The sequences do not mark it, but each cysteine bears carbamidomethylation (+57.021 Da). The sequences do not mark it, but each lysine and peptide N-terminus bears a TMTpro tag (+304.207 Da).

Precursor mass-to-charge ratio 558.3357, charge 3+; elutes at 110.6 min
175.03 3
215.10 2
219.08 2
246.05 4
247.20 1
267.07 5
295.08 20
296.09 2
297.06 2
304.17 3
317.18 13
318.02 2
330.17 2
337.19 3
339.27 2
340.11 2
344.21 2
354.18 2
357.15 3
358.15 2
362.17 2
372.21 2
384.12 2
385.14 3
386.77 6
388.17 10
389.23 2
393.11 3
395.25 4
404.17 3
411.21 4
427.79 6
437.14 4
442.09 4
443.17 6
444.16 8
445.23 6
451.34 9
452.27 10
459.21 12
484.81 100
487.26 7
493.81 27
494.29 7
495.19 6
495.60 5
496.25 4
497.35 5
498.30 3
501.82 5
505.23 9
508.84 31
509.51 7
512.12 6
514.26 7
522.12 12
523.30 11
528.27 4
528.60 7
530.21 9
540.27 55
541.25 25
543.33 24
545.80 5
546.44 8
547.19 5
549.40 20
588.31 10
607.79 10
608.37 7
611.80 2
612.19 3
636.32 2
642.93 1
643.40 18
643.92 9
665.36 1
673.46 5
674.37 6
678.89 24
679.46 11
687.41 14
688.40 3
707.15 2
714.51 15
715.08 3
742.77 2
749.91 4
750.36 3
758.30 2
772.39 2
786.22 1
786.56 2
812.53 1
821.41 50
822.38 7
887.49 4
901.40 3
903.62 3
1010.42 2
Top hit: LAALVDVVEAAAAR - 90%
Chemical formula: C68[13C]7H130N18[15N]2O22
Precursor error: +0.5 ppm
Residues the ladder does not order: L1-L4
Fragment matches: 175.03 -> y1+, 246.05 -> y2+, 317.18 -> y3+, 388.17 -> y4+, 389.23 -> y4+ M+1, 451.34 -> y9++, 459.21 -> y5+, 484.81 -> b7-H2O++, 493.81 -> b7++, 543.33 -> b8++, 588.31 -> y6+, 607.79 -> b9++, 643.40 -> b10++, 673.46 -> b4+, 678.89 -> b11++, 687.41 -> y7+, 688.40 -> y7+ M+1, 714.51 -> b12++, 749.91 -> b13++, 887.49 -> b6+, 901.40 -> y9+

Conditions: The biological material was derived from Streptomyces formicae. Recorded for this sample: material: whole-cell biomass; medium: SFM agar; time: 5 days growth. Peptides were produced with trypsin as the protease. Fragment spectra were generated by CID and measured on Orbitrap Eclipse. Fragment tolerance: 0.5 m/z.